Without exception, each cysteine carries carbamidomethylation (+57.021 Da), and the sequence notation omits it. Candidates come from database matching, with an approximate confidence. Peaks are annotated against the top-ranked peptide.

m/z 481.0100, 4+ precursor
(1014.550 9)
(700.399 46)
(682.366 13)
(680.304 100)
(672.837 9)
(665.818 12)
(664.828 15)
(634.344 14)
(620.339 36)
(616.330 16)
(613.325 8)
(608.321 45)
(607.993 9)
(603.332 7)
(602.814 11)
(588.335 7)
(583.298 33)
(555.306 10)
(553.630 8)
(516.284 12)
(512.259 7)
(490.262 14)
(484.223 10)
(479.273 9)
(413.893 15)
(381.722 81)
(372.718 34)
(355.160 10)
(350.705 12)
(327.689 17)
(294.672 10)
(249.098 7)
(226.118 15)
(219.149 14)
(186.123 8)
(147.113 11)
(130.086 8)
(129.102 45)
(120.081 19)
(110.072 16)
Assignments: 147.113 y1 +K; 490.262 y4 +TNQ; 700.399 y6 +PI; 350.705 y6++; 1014.550 y9 +EGK; 620.339 y11++ +PQ; 413.893 y11+++; 516.284 y14+++ +HAV; 607.993 y16+++ +FQ; 512.259 b4; 583.298 b5 +A; 682.366 b6 +V; 129.102 y1-H2O; 130.086 y1-NH3; 602.814 b11-NH3++; 219.149 a2; 555.306 a5; 355.160 internal PQE; 110.072 imm H; 120.081 imm F
Likeliest peptide: VFQHAVPQEGKPITNQK, 90%
Mass error: -5.6 ppm
Intensity explained: 45%
Protein's organism: Homo sapiens
Precursor neutral mass: 1920.011 Da
Order taken from the database: F2-Q3, P7-Q8, E9-K11, P12-I13, T14-Q16

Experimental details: Species sampled: Homo sapiens. The technique used to fragment the peptides was HCD.